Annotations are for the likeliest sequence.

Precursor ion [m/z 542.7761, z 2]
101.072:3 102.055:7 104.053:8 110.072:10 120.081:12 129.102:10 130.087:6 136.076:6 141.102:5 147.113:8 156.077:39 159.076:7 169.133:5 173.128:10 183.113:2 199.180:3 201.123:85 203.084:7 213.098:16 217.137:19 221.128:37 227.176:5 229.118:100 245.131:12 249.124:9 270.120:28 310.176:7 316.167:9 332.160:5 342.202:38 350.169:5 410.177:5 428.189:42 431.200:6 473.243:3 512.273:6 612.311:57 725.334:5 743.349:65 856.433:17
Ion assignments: 156.08: y1, 213.10: y2, 270.12: y3, 428.19: y5, 612.31: y7, 743.35: y8, 856.43: y9, 229.12: b2, 342.20: b3, 473.24: b4, 410.18: y5-H2O, 725.33: y8-H2O, 201.12: a2, 159.08: SA internal, 199.18: LI-CO internal, 203.08: MA internal, 217.14: IM-CO internal, 227.18: LI internal, 245.13: IM internal, 316.17: IMA internal, 104.05: immonium M, 110.07: immonium H
Best match: DLIMALSAGGH
Match confidence: 0.99
Mods: none
Calculated mass: 1083.5383 Da
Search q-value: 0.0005
From protein: Potassium voltage-gated channel subfamily A member 4 (Kcna4, Q61423)
Protein positions: 338-348
Protein's organism: Mus musculus
Cleavage: one end was not made by the enzyme
Residues the ladder does not order: D1-L2, A5-L6, S7-A8

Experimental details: Sample organism: Mus musculus. Experimental condition: material: brain. Cleavage enzyme: trypsin. Instrument = Q Exactive.